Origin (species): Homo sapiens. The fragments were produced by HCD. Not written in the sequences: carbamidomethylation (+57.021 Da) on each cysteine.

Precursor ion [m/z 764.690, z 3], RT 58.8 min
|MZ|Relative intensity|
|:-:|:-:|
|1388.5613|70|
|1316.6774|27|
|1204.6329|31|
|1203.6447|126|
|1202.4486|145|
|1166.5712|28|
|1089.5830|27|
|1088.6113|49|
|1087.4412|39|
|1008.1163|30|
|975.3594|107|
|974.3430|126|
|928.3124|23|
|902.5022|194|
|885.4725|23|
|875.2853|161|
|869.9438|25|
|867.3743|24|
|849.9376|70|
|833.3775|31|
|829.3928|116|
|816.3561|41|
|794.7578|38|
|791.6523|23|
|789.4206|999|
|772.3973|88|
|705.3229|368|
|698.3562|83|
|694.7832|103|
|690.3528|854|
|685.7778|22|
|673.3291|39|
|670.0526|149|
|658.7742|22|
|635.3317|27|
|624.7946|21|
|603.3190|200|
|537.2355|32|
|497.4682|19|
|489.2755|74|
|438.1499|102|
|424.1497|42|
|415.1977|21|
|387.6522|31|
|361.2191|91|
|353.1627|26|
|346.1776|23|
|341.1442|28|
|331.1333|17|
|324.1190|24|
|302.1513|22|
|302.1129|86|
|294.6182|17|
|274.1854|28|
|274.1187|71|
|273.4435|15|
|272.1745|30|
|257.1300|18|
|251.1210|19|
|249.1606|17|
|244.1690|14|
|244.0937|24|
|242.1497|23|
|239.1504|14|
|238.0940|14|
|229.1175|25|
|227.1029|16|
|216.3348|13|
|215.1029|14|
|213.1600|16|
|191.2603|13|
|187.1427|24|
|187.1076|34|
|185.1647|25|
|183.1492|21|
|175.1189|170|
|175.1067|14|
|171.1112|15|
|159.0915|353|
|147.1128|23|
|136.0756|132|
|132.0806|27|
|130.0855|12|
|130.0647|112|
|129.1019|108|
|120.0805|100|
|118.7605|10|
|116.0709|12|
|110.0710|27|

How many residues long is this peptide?
19 residues long.

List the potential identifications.
#1 HCFTGNCVIDWLVSNQSVR	0.99

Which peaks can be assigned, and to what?
imm. H (110.0710), imm. F (120.0805), imm. W (159.0915), y1 (175.1189), internal VI-CO (185.1647), internal VS (187.1076), internal VI (213.1600), internal ID (229.1175), internal DW-CO (274.1187), y2 (274.1854), internal DW (302.1129), y3 (361.2191), internal IDW (415.1977), y4 (489.2755), y5 (603.3190), y6-NH3 (673.3291), y6 (690.3528), y7-NH3 (772.3973), y7 (789.4206), y8-NH3 (885.4725), y8 (902.5022), y11 (1316.6774)